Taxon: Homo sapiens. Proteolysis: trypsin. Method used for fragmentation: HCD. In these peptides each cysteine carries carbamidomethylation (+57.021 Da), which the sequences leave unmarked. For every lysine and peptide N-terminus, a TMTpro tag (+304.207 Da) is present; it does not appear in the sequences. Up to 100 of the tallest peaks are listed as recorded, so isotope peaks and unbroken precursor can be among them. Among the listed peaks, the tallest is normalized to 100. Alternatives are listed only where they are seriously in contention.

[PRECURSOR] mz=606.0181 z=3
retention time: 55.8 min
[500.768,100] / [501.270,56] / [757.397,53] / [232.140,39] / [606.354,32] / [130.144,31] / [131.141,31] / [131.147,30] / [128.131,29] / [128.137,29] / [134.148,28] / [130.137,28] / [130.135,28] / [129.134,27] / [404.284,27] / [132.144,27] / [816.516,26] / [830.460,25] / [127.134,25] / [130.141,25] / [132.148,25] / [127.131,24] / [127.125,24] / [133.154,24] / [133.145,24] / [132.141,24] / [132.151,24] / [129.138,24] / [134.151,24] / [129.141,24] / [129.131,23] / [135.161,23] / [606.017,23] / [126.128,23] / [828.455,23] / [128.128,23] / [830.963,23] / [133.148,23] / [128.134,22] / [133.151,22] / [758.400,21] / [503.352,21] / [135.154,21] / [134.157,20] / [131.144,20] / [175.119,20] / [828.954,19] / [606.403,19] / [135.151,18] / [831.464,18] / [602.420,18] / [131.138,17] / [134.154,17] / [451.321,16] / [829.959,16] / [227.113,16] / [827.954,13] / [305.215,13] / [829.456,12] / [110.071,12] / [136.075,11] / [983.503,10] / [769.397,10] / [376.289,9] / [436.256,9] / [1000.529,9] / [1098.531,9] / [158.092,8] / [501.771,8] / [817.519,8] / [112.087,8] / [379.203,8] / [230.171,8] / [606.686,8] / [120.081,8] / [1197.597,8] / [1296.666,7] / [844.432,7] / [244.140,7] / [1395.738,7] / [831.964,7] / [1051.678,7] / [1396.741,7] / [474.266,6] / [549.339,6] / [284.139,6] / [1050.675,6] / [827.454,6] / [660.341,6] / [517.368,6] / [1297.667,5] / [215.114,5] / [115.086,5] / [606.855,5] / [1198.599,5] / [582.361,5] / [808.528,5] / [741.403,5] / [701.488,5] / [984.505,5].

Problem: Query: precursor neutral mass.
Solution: M = (m/z − 1.00728) × 3 = 1815.032 Da.

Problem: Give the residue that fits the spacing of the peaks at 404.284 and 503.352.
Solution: A residue mass of 99.068, that of valine (V), matches the observed gap of 99.068.

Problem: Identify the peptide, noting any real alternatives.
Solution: VVVVDSRPWLEGR
Reliability: firm

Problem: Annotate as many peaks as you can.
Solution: imm R-17 = 112.09; reporter = 126.13; reporter = 127.13; reporter = 127.13; reporter = 127.13; reporter = 128.13; reporter = 128.13; reporter = 128.13; reporter = 128.14; reporter = 129.13; reporter = 129.13; reporter = 129.14; reporter = 129.14; reporter = 130.14; reporter = 130.14; reporter = 130.14; reporter = 130.14; reporter = 131.14; reporter = 131.14; reporter = 131.14; reporter = 131.15; reporter = 132.14; reporter = 132.14; reporter = 132.15; reporter = 132.15; reporter = 133.15; reporter = 133.15; reporter = 133.15; reporter = 133.15; reporter = 134.15; reporter = 134.15; reporter = 134.15; reporter = 134.16; reporter = 135.15; reporter = 135.15; reporter = 135.16; y1-17 = 158.09; y1 = 175.12; y2-17 = 215.11; y2 = 232.14; internal SR = 244.14; internal PW = 284.14; cleaved tag = 305.22; a1 = 376.29; y6^2 = 379.20; b1 = 404.28; y4 = 474.27; y8^2 = 500.77; y8^2+i = 501.27; y8^2+2i = 501.77; b2 = 503.35; b3 = 602.42; precursor^3 = 606.02; precursor^3+i = 606.35; precursor^3+2i = 606.69; y5 = 660.34; b4 = 701.49; y6 = 757.40; y6+i = 758.40; b5 = 816.52; b5+i = 817.52; y8-17 = 983.50; y8-17+i = 984.51; y8 = 1000.53; y9-17 = 1098.53; y10-17 = 1197.60; y10-17+i = 1198.60; y11-17 = 1296.67; y11-17+i = 1297.67; y12-17 = 1395.74; y12-17+i = 1396.74